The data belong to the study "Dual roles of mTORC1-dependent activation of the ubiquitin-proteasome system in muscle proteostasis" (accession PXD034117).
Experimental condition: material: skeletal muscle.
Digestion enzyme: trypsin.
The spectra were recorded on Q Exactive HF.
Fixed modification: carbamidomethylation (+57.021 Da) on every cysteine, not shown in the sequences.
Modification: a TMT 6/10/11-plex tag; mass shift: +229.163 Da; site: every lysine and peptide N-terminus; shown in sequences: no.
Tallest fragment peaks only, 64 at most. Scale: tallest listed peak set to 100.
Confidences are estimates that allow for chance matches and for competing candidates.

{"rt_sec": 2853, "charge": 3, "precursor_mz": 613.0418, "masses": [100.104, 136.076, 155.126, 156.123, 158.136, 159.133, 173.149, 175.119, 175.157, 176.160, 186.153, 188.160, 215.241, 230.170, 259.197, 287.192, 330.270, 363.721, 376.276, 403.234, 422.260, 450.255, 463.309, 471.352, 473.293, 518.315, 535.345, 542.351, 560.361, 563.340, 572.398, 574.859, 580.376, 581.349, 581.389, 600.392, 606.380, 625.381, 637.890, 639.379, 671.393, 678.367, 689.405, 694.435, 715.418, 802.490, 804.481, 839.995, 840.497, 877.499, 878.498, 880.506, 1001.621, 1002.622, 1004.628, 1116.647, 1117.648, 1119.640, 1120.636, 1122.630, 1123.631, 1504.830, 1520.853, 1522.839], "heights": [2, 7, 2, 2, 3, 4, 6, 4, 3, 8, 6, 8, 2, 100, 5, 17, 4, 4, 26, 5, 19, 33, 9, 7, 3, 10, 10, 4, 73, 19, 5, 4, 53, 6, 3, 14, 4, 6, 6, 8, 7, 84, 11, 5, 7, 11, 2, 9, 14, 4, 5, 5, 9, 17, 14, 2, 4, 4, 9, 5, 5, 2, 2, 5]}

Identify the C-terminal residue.
It is lysine (K).

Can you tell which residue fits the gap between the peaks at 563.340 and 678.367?
It works out to 115.027, which fits aspartate (D) (residue mass 115.027).

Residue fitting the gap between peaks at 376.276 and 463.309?
The residue mass of serine (S) is 87.032, which matches the gap of 87.033.

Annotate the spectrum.
376.276: y1 +K, 463.309: y2 +S, 560.361: y3 +P, 689.405: y4 +E, 802.490: y5 +L, 580.376: y6 2+ +K, 637.890: y7 2+ +D, 694.435: y8 2+ +L, 287.192: b1 +G, 450.255: b2 +Y, 563.340: b3 +L, 678.367: b4 +D, 518.315: b5 2+ +K, 574.859: b6 2+ +L, 639.379: b7 2+ +E, 542.351: y3-H2O, 671.393: y4-H2O, 259.197: a1, 422.260: a2, 535.345: a3, 471.352: int. KL, 473.293: int. DK, 600.392: int. KLE, 715.418: int. DKLE, 136.076: immonium Y, 230.170: whole tag

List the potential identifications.
GYLDKLEPSK, 99%

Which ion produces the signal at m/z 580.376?
Ion: y6 2+. m/z: 580.376. Corresponds to the last 6 residues (KLEPSK), charge 2+.

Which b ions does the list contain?
b1, b2, b3, b4, b5, b6 and b7.

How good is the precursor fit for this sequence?
Error in ppm: +3.8 (calculated m/z 613.0395).

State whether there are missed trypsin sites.
Yes: after K5 (1 in all).